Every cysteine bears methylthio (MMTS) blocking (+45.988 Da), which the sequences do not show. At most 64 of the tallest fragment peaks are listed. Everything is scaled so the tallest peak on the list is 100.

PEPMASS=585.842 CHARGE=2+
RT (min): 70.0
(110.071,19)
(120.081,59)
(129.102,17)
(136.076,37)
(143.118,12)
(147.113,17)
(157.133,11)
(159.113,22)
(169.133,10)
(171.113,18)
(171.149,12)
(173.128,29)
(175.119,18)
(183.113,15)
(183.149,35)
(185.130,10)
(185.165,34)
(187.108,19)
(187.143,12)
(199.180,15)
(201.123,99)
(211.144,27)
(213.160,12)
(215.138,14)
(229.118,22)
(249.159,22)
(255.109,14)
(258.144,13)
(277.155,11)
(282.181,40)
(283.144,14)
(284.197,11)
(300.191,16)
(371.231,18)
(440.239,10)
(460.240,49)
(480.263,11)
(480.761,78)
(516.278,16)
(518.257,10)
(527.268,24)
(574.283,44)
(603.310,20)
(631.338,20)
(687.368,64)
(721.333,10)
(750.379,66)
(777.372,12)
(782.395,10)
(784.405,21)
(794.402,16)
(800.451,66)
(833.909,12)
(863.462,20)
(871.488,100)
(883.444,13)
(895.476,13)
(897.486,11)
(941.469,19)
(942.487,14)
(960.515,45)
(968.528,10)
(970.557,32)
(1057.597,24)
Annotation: y1 at 147.11; y4 at 460.24; y5 at 574.28; y6 at 687.37; y7 at 800.45; y8 at 871.49; y9 at 970.56; y10 at 1057.60; b2 at 201.12; b3 at 300.19; b4 at 371.23; y1-H2O at 129.10; b2-H2O at 183.11; b3-H2O at 282.18; a2 at 173.13; int SVA at 258.14; int VAL at 284.20
Proposed peptide: LSVALINPTDK [very high]
Modified residues: none
Chemical formula: C52H91N13O17
Monoisotopic mass: 1169.6656 Da
Intensity explained: 40%
Bonds covered: 8 of 10
From protein: Protein 4.2 (Epb42, A6HPL9)
Location: 491-501
Taxon: Rattus norvegicus
Order taken from the database: P8-D10

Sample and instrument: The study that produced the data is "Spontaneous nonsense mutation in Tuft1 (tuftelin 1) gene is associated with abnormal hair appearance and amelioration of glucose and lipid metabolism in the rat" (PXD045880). organism=Rattus norvegicus. The study asks how a spontaneous nonsense mutation in the Tuft1 gene, found in the BXH6 recombinant inbred rat strain, affects glucose and lipid metabolism. Liver proteomes of four wild-type and four Tuft1 mutant BXH6 rats were compared by label-free DDA proteomics. Liver powder solubilised in 1% SDS, reduced with TCEP, alkylated with MMTS, SP4 cleanup, Lys-C/trypsin digestion, C18 desalting; 50 cm C18 nanoLC, 120 min gradient, Orbitrap Exploris 480 DDA with FAIMS (-40/-60 V). Conditions of this sample: strain: BXH6 recombinant inbred; material: liver; genotype: Tuft1 nonsense mutant. Proteins were digested with trypsin. MS2 spectra: HCD, acquired on Orbitrap Exploris 480.